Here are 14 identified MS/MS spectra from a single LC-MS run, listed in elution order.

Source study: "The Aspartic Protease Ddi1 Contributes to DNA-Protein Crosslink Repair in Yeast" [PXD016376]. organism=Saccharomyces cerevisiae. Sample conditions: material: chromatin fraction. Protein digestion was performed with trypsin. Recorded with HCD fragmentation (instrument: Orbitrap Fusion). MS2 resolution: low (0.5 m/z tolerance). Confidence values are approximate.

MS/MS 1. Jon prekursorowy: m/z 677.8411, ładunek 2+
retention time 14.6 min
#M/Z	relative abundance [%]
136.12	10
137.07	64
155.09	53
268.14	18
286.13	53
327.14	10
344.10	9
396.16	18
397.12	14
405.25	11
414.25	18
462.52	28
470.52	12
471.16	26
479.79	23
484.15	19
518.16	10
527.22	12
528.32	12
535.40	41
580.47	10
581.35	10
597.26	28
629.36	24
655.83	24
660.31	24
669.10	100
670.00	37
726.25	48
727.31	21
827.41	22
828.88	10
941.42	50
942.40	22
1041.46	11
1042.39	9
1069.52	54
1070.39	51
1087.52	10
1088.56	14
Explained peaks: y1 +K(+8) 155.09, y2 +M 286.13, y3 +Q 414.25, y5 +TN 629.36, y9 1087.52, b2 +TR(+10) 268.14, b4 +SE 484.15, b5 +L 597.26, b6 +E 726.25, b7 +T 827.41, b8 +N 941.42, b8++ 471.16, b9 +Q 1069.52, y1-H2O 137.07, y3-H2O 396.16, a3 327.14, a9 1041.46, b9++ or y9-H2O++ 535.40, precursor-H2O++ 669.10, b6 M+1 727.31, b8 M+1 942.40
Proposed sequence: TR(+10)SELETNQMK(+8)
Posterior probability: 99%
From protein: ABC transporter ATP-binding protein ARB1 (ARB1, P40024)

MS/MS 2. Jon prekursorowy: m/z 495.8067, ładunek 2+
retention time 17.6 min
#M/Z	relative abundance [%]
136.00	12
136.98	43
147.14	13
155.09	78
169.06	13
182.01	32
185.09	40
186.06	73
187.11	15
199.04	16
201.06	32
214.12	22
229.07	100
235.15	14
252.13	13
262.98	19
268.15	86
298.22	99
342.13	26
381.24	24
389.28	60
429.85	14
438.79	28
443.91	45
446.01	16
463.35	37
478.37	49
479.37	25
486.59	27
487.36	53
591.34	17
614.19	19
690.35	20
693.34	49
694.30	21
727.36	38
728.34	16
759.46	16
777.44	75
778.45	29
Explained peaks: y1 +R(+10) 185.09, y2 +I 298.22, b2 +ID 229.07, b3 +L 342.13, b6 +SK(+8)Q 693.34, a2 201.06, precursor-H2O++ 486.59, b6 M+1 694.30
Proposed sequence: IDLSK(+8)QIR(+10)
Posterior probability: 95%
From protein: Adaptin medium chain homolog APM2 (APM2, P38700)

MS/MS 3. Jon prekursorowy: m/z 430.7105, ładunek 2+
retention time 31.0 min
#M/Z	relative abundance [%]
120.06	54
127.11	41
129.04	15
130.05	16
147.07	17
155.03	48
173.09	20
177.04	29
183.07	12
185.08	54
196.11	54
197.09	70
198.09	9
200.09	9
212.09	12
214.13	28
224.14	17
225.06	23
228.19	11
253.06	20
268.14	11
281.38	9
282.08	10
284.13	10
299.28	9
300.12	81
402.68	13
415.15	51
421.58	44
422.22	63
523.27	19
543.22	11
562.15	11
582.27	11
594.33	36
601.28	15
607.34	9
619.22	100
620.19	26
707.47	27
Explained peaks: y1 +R(+10) 185.08, y2 +D 300.12, y3 +D 415.15, y4 +F 562.15, y5 +G 619.22, b3 +QLG 299.28, y5-H2O 601.28, b2-H2O 224.14, b2-NH3 225.06, b5-H2O 543.22, a2 214.13, b3-NH3 or y2-H2O 282.08, precursor-H2O++ 421.58, imm F 120.06, y5 M+1 620.19
Proposed sequence: QLGFDDR(+10)
Posterior probability: 99%
From protein: Multifunctional protein URA2 (URA2, P07259)

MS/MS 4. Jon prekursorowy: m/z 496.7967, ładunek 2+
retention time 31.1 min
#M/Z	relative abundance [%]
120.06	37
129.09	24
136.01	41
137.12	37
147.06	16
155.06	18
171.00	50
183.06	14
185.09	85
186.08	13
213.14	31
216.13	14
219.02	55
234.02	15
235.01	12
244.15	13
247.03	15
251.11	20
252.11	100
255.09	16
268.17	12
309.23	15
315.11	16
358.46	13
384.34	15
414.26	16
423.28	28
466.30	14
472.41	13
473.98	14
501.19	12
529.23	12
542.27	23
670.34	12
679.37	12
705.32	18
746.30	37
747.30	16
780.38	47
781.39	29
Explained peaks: y1 +K(+8) 155.06, y2 +P 252.11, y4 +VD 466.30, y6 +NV 679.37, y7 +T 780.38, b2 +LV 213.14, a2 185.09, y2-H2O or y4++ 234.02, y7 M+1 781.39
Proposed sequence: LVTNVVDPK(+8)
Posterior probability: 99%
From protein: Nucleoporin NUP188 (NUP188, P52593)

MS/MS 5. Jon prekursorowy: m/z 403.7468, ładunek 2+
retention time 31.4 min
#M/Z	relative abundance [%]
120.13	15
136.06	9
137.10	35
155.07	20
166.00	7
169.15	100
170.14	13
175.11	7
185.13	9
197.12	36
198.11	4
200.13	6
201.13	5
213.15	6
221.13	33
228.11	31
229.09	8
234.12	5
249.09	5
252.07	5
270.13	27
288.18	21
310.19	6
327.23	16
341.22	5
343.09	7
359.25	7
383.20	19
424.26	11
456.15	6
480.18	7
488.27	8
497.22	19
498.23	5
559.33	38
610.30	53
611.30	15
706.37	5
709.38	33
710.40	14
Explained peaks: y1 +K(+8) 155.07, y3 +DL 383.20, y4 +P 480.18, b3 +NVL 327.23, b4 +P 424.26, y1-H2O 137.10, y5-H2O++ 288.18, b2-NH3 197.12, b3-NH3 310.19
Proposed sequence: NVLPDLK(+8)
Posterior probability: 90%
From protein: Guanine nucleotide exchange factor LTE1 (LTE1, P07866)

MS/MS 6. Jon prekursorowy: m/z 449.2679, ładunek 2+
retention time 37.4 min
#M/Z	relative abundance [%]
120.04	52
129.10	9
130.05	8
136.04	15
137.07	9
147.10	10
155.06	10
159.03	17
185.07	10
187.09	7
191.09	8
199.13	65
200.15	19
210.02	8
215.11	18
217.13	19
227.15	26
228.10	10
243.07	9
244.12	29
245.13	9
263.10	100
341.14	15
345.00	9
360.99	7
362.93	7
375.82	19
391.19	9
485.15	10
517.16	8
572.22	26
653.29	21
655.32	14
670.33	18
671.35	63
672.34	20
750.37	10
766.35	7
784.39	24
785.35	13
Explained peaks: y1 +K(+8) 155.06, y2 +W 341.14, y4 +GS 485.15, y4++ 243.07, y5 +S 572.22, y6 +V 671.35, y7 +L 784.39, b2 +IL 227.15, y6-H2O 653.29, y7-H2O 766.35, a2 199.13, imm W 159.03, y6 M+1 672.34, y7 M+1 785.35
Proposed sequence: ILVSGSWK(+8)
Posterior probability: 99%
From protein: Nicotinate phosphoribosyltransferase (NPT1, P39683)

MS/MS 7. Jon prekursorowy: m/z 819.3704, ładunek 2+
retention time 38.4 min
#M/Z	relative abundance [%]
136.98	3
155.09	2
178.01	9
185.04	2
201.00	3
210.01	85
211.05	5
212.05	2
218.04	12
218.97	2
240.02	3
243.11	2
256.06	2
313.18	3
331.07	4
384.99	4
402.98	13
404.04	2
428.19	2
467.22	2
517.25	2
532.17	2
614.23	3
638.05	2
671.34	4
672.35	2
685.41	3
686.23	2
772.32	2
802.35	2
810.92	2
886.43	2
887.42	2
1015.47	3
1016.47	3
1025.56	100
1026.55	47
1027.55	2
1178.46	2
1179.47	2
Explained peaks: y1 +K(+8) 155.09, y3 +FT 402.98, y4 +N 517.25, y5 +P 614.23, y6 +G 671.34, y9 +ENT 1015.47, b2 +GC(cam) 218.04, b3 +I 331.07, y1-H2O 136.98, b2-NH3 201.00, b3-H2O 313.18, y3 M+1 404.04, y6 M+1 672.35
Proposed sequence: GC(cam)IEYENTGPNFTK(+8)
Posterior probability: 90%
From protein: AP-3 complex subunit mu (APM3, P38153)

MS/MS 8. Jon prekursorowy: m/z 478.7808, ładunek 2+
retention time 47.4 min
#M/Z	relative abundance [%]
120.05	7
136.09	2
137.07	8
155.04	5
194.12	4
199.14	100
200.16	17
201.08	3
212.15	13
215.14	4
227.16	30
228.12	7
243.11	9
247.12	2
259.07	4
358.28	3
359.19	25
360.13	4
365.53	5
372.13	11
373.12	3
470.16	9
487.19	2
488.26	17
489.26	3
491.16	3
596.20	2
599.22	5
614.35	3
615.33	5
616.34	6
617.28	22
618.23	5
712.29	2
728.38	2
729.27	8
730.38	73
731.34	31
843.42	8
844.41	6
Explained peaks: y1 +K(+8) 155.04, y2 +G 212.15, y3 +F 359.19, y4 +E 488.26, y5 +E 617.28, y6 +I 730.38, y7 +I 843.42, b2 +LI 227.16, y1-H2O 137.07, y2-H2O 194.12, y5-H2O 599.22, y6-H2O 712.29, b6-NH3 728.38, a2 199.14, imm F 120.05, y3 M+1 360.13, y4 M+1 489.26, y5 M+1 618.23, y6 M+1 731.34
Proposed sequence: LIIEEFGK(+8)
Posterior probability: 99%
From protein: [NU+] prion formation protein 1 (NEW1, Q08972)

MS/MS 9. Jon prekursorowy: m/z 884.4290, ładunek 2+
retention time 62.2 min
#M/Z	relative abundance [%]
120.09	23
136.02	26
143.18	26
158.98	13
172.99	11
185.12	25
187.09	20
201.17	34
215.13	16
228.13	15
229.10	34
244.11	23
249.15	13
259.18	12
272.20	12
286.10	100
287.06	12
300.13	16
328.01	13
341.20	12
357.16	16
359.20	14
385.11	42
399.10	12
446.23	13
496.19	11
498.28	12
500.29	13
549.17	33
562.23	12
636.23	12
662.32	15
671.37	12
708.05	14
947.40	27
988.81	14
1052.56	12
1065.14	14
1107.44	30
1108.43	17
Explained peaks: y5 549.17, y6 +I 662.32, y9 +GDI 947.40, y10 +C(cam) 1107.44, y11++ +Y 636.23, b2 +N(deam)G 172.99, b3 +L 286.10, b4 +V 385.11, b5 +L 498.28, y2-NH3 187.09, a4 357.16, imm Y 136.02, y10 M+1 1108.43
Proposed sequence: N(deam)GLVLYC(cam)GDIITEDGK
Posterior probability: 98%
From protein: Eukaryotic peptide chain release factor subunit 1 (SUP45, P12385)

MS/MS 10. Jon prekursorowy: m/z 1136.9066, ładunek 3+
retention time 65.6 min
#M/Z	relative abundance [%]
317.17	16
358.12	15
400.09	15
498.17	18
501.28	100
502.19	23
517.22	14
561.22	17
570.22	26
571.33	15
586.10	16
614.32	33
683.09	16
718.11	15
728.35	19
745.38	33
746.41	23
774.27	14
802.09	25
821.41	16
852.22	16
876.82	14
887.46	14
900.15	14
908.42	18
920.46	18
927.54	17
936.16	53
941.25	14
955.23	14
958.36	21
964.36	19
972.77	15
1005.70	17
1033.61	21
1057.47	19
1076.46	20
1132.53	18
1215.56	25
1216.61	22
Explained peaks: y3 +GLK 317.17, y5 +PS 501.28, y6 +L 614.32, y7 +N 728.35, y10 +SNF 1076.46, b6 821.41, b7 +V 920.46, b8 +L 1033.61, b8++ 517.22, b9 +V 1132.53, b12++ +DNQ 745.38, b13++ +L 802.09, b15++ +VL 908.42, b16++ +E 972.77, y5 M+1 502.19
Proposed sequence: FREPYQVLVDNQLVLEC(cam)NNSNFNLPSGLK picked at isotope +1
Posterior probability: 85%
From protein: rRNA-processing protein UTP23 (UTP23, Q12339)

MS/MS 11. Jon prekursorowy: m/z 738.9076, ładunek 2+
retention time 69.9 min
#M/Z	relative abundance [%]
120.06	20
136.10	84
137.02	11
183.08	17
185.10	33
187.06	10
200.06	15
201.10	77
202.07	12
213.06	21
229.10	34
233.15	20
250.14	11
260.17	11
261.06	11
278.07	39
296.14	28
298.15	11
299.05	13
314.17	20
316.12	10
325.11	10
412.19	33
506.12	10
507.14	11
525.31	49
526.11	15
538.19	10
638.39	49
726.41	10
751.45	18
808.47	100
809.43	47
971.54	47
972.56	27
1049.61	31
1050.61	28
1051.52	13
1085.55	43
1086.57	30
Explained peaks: y1 +R(+10) 185.10, y2 +N 299.05, y3 +L 412.19, y4 +I 525.31, y5 +I 638.39, y6 +L 751.45, y7 +G 808.47, y8 +Y 971.54, y9 +N 1085.55, b2 +DI 229.10, b4 +YN 506.12, b6 +YG 726.41, a2 201.10, imm Y 136.10, y4 M+1 526.11, y7 M+1 809.43, y8 M+1 972.56, y9 M+1 1086.57
Proposed sequence: DIYNYGLIILNR(+10)
Posterior probability: 99%
From protein: mRNA-decapping enzyme subunit 1 (DCP1, Q12517)

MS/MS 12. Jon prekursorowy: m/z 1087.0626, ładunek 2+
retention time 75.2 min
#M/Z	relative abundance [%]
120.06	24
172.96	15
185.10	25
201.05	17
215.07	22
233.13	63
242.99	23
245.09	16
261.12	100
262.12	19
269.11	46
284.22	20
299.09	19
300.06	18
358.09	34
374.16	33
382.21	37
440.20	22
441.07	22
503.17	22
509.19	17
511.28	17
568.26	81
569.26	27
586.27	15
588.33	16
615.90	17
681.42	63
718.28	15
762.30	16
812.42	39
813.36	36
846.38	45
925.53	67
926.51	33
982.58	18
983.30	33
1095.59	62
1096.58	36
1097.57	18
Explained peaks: y3 +GGK(+8) 269.11, y4 +I 382.21, y5 +E 511.28, y6 +G 568.26, y7 +L 681.42, y8 +M 812.42, y9 +I 925.53, y11 +GI 1095.59, b2 +LF 261.12, b3 +L 374.16, b4 +E 503.17, b2-H2O 242.99, a2 233.13, imm F 120.06, y6 M+1 569.26, y9 M+1 926.51, y11 M+1 1096.58
Proposed sequence: LFLEDETTEGIIMLGEIGGK(+8)
Posterior probability: 99%
From protein: Succinate--CoA ligase [ADP-forming] subunit alpha, mitochondrial (LSC1, P53598)

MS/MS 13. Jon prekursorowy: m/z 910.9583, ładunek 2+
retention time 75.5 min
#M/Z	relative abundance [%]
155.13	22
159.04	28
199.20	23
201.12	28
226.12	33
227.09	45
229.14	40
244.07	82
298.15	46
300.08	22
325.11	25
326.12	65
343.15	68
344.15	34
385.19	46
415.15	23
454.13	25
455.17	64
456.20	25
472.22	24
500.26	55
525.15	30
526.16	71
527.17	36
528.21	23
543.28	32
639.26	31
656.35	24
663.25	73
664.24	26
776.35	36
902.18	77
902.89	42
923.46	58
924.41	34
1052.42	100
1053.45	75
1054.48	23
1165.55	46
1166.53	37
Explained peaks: y1 +K(+8) 155.13, y3 +TE 385.19, y4 +D 500.26, y5 +Y 663.25, y6 +I 776.35, y7 +F 923.46, y8 +E 1052.42, y9 +I 1165.55, b2 +QD 244.07, b3 +V 343.15, b4 +E 472.22, b5 +A 543.28, b6 +L 656.35, b2-H2O 226.12, b2-NH3 227.09, b3-H2O 325.11, b3-NH3 326.12, b4-H2O 454.13, b4-NH3 455.17, b5-H2O 525.15, b5-NH3 526.16, b6-NH3 639.26, precursor-H2O++ 902.18, precursor-NH3++ 902.89, b4-NH3 M+1 456.20, y5 M+1 664.24, y7 M+1 924.41, y8 M+1 1053.45, y9 M+1 1166.53
Proposed sequence: QDVEALIEFIYDTEK(+8)
Posterior probability: 99%
From protein: Fatty acid synthase subunit alpha (FAS2, P19097)

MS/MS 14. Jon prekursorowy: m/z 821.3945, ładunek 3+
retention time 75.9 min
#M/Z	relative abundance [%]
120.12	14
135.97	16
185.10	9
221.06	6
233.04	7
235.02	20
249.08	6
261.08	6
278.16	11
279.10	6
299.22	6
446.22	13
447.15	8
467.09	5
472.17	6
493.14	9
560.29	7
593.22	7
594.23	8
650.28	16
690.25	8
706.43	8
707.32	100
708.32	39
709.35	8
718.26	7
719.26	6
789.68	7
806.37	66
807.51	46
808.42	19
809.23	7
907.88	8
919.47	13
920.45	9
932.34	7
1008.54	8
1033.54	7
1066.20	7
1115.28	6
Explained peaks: y1 +R(+10) 185.10, y2 +N 299.22, y3 +F 446.22, y4 +F 593.22, y5 +G 650.28, y6 +G 707.32, y7 +V 806.37, y8 +L 919.47, y9 +N 1033.54, b2 +YN 278.16, y6-NH3 690.25, b2-NH3 261.08, b6-H2O 718.26, b8-H2O 932.34, b12-H2O++ 706.43, imm F 120.12, imm Y 135.97, y6 M+1 708.32, y8 M+1 920.45
Proposed sequence: YNDELTLTFMSNNLVGGFFNR(+10)
Posterior probability: 99%